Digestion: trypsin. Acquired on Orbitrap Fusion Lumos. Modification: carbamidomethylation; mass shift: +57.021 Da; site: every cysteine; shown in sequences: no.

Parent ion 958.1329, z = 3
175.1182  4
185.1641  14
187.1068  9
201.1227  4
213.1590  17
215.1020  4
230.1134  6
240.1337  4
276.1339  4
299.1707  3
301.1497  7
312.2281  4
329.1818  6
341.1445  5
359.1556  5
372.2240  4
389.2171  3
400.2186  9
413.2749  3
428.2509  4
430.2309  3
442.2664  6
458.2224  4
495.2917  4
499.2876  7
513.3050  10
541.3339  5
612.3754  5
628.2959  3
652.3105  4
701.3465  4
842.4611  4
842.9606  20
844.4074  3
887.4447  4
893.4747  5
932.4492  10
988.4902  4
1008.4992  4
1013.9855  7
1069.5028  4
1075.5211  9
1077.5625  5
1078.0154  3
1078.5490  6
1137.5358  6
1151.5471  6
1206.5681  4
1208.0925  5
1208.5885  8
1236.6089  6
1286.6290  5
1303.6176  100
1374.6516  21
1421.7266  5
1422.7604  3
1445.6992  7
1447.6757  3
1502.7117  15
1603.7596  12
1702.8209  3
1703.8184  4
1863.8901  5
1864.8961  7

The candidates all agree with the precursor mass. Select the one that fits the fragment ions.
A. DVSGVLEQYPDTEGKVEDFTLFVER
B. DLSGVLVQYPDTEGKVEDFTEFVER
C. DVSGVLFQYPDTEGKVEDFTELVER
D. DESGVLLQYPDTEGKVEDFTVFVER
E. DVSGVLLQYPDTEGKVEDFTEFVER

C, which is DVSGVLFQYPDTEGKVEDFTELVER. Matched ions (b and y): 6 for A, 1 for B, 16 for C, 2 for D and 6 for E.

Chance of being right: 99%
Fragment ions:
mz,ion
175.1182,y1
893.4747,y7
1008.4992,y8
1137.5358,y9
1236.6089,y10
1421.7266,y12
1863.8901,y16
932.4492,y16^2+
1013.9855,y17^2+
1078.0154,y18^2+
1151.5471,y19^2+
1208.0925,y20^2+
215.1020,b2
359.1556,b4
458.2224,b5
1864.8961,b17
499.2876,y4-NH3
1069.5028,y18-NH3^2+
341.1445,b4-H2O
187.1068,a2
430.2309,a5
389.2171,int LFQ
628.2959,int PDTEGK
1208.5885,y20^2+ M+1
Probably mixed in: VIVTGAAPMSTSVMTFFR, 2+, precursor 957.99. Ions: b2 213.1590, b3 312.2281, b4 413.2749, b6 541.3339, b7 612.3754, y5 701.3465, y7 887.4447, y8 988.4902, y9 1075.5211, y10 1206.5681, y11 1303.6176, y12 1374.6516, y13 1445.6992, y14 1502.7117, y15 1603.7596, y16 1702.8209